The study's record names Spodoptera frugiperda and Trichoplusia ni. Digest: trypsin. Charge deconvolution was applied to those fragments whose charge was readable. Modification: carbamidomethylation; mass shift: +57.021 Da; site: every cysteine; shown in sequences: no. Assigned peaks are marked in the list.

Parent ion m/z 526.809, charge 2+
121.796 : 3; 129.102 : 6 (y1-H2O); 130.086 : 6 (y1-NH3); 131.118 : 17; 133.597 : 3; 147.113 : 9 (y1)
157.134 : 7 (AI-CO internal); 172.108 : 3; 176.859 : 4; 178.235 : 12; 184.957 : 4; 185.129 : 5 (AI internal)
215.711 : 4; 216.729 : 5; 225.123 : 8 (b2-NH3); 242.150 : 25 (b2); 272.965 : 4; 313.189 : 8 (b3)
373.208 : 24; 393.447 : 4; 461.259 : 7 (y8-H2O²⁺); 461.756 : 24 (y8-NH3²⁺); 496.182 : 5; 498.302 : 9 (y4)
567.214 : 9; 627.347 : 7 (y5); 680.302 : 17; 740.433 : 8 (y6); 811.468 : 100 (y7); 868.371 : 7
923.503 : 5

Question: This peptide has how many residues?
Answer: Length: 9 residues.

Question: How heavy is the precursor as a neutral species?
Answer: From (m/z − 1.00728) × 2 we get 1051.603 Da.

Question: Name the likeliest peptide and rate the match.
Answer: {"LQAIEHTLK": 0.99}